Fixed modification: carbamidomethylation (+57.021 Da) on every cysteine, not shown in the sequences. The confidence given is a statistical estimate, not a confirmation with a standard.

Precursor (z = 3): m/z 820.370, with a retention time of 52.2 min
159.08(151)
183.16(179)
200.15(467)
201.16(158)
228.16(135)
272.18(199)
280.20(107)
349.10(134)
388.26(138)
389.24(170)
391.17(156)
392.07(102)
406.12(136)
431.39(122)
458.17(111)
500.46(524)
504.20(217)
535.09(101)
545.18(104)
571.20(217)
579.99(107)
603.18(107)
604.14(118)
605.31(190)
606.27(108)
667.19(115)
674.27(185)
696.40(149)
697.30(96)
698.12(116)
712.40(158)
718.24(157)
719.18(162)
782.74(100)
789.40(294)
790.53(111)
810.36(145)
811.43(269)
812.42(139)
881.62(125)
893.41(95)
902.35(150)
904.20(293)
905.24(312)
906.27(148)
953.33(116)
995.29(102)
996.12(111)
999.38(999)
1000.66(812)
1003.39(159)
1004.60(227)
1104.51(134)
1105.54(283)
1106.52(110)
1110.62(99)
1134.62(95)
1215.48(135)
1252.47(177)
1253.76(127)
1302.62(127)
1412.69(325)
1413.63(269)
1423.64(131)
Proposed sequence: QFDGSAFGANYSSQPLDESWPR
Conf.: 0.99
PTMs: none
Bond coverage: 13 of 21
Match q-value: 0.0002
Organism: Homo sapiens
Observed mass: 2458.088 Da
Residues whose order the peaks leave open: Q1-D3, G4-S5, A6-G8, A9-N10, P21-R22
Peak assignments: 999.38 -> y8; 500.46 -> y8^2; 789.40 -> y6; 272.18 -> y2; 674.27 -> y5; 391.17 -> b3; 159.08 -> imm. W; 902.35 -> y7; 810.36 -> b8; 667.19 -> b13^2; 458.17 -> y3; 790.53 -> y6 iso1; 579.99 -> b11^2; 545.18 -> y4; 995.29 -> b10; 535.09 -> b5; 893.41 -> b17^2

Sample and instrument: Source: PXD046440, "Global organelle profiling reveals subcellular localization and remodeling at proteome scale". The study's record names Homo sapiens and Human coronavirus OC43. Sample conditions: strain: HEK293; material: cells. Protein cleavage by trypsin. MS2 spectra: HCD, acquired on Orbitrap Fusion Lumos. Fragment m/z values are accurate only to about 0.5.